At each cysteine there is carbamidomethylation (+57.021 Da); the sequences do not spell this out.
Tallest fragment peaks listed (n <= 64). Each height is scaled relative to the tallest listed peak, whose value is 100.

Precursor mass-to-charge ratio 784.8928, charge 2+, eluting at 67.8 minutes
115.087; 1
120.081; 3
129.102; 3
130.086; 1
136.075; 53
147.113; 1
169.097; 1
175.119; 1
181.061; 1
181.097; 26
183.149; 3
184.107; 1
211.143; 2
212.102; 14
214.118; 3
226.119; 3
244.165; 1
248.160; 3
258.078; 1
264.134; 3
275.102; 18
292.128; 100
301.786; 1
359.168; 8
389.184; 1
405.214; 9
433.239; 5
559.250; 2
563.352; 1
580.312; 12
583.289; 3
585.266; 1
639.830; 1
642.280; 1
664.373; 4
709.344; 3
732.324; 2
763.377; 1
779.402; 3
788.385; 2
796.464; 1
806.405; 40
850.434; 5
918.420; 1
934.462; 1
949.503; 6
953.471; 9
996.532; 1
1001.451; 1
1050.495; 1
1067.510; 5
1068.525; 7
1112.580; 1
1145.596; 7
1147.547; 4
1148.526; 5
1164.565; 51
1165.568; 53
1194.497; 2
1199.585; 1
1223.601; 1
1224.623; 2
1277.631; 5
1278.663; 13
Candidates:
1. YQLPNFPEFGQTK 99%
Modified residues: none; Formula: C74H105N17O21; Mass error: +2.5 ppm; Bonds covered: 10 of 12; Organism: Sordaria macrospora; Order not shown by the fragments: Y1-Q2, G10-Q11
Fragment matches: 120.081 [immonium F] | 129.102 [y1-H2O] | 130.086 [y1-NH3] | 136.075 [immonium Y] | 147.113 [y1] | 183.149 [int LP-CO] | 184.107 [int PN-CO] | 211.143 [int LP] | 212.102 [int PN] | 248.160 [y2] | 264.134 [a2] | 275.102 [b2-NH3] | 292.128 [b2] | 359.168 [int PNF] | 405.214 [b3] | 433.239 [y4] | 559.250 [int PEFGQ] | 580.312 [y5] | 585.266 [int PNFPE] | 709.344 [y6] | 763.377 [b6] | 788.385 [y7-H2O] | 806.405 [y7] | 953.471 [y8] | 1050.495 [y9-NH3] | 1067.510 [y9] | 1147.547 [y10-NH3] | 1164.565 [y10] | 1165.568 [y10 M+1] | 1277.631 [y11]

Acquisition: Organism of origin: Sordaria macrospora. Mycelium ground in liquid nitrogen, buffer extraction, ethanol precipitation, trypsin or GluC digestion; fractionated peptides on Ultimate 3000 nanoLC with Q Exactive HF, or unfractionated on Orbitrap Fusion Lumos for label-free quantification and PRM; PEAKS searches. Conditions of this sample: strain: R19027 (wild type); genotype: wild type; genome: PRJNA391581; material: mycelium; time: 7 days; medium: BMM liquid medium; method: trypsin digestion, pH 8. The enzyme used for digestion was trypsin.